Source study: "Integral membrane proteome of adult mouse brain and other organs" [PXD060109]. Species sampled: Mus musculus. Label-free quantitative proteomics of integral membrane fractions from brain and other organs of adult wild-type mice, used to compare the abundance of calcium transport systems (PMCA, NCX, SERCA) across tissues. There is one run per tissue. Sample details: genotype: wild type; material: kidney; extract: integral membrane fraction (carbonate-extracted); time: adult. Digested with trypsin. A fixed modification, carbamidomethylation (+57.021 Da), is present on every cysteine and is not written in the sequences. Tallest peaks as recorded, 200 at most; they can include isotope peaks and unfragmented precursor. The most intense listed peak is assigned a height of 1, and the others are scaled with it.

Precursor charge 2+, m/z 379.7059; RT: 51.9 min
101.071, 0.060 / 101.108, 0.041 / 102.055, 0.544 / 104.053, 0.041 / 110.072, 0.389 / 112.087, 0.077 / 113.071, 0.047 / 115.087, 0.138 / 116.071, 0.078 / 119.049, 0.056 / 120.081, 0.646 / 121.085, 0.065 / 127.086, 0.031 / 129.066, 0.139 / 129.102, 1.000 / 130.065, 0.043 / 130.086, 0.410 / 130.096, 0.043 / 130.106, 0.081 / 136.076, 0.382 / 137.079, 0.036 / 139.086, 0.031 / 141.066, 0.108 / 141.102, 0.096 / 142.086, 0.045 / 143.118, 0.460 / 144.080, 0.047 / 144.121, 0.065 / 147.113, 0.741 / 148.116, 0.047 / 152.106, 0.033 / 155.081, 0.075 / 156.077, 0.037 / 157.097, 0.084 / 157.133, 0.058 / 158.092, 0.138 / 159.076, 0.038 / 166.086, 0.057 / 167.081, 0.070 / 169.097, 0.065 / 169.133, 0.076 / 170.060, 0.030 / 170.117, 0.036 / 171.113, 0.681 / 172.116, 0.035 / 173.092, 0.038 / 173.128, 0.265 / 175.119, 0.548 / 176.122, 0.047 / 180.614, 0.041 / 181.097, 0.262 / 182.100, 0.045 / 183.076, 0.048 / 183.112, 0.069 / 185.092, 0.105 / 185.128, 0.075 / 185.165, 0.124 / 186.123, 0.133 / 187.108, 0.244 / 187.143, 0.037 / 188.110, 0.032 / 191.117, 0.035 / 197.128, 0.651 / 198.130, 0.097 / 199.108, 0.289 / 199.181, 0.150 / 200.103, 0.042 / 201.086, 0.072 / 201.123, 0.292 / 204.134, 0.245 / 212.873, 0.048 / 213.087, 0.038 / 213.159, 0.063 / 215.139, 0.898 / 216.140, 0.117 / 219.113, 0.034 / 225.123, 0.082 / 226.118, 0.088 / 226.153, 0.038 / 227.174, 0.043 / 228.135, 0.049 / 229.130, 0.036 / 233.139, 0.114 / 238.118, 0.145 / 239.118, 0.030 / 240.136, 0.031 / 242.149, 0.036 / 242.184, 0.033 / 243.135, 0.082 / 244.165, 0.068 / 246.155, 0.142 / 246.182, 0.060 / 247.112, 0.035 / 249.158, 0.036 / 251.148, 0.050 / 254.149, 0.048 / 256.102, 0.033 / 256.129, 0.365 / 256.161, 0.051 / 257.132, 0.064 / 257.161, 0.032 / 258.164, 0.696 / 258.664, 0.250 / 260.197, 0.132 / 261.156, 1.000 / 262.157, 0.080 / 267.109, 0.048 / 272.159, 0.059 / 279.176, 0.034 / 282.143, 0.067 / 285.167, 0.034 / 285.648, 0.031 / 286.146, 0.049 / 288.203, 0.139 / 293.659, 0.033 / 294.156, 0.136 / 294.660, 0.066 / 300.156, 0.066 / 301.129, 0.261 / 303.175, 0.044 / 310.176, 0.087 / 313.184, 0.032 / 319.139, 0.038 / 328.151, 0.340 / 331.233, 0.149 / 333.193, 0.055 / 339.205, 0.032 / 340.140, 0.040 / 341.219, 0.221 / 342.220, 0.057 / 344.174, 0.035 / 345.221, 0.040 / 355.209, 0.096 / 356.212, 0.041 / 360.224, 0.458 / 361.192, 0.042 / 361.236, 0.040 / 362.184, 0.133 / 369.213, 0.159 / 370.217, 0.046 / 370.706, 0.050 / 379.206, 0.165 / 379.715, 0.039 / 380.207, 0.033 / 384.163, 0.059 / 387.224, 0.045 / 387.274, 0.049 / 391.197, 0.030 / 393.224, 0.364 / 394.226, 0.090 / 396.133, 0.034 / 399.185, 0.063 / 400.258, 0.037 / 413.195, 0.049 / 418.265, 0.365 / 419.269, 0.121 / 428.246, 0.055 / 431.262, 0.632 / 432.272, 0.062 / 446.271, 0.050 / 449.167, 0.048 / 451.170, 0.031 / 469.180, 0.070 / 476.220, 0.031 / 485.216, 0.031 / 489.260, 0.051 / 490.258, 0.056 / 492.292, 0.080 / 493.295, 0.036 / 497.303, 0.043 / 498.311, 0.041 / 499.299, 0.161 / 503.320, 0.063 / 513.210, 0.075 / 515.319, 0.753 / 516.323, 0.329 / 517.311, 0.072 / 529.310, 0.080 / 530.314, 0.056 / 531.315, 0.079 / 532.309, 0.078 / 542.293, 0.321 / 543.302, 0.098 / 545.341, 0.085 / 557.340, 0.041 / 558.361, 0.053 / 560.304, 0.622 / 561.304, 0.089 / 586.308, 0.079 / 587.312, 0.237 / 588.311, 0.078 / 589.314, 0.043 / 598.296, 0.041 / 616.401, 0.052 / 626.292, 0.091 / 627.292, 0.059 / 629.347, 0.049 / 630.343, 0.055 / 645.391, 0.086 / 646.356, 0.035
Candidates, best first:
1. [Formyl]-GIEAVGGK	fairly high, 85%
Formula: C32H55N9O12
Theoretical neutral mass: 757.3970 Da
Precursor mass error: +0.3 ppm
Backbone bonds with an ion: 6 of 7
Protein match: Cytochrome b-c1 complex subunit 2, mitochondrial (Uqcrc2, Q9DB77)
Residues: 102-109
Species: Mus musculus
Observed mass: 757.397 Da
Order taken from the database: G1-I2
Annotation: 101.11 is imm K, 102.06 is imm E, 129.10 is y1-H2O, 130.09 is y1-NH3, 147.11 is y1, 148.12 is y1 iso1, 171.11 is a2, 172.12 is a2 iso1, 180.61 is y4++, 181.10 is b2-H2O, 182.10 is b2-H2O iso1, 186.12 is y2-H2O, 187.11 is y2-NH3, 188.11 is y2-NH3 iso1, 199.11 is b2, 204.13 is y2, 228.14 is internal AVG, 261.16 is y3, 262.16 is y3 iso1, 300.16 is a3, 328.15 is b3, 360.22 is y4, 399.19 is b4, 431.26 is y5, 542.29 is y6-H2O, 560.30 is y6, 561.30 is y6 iso1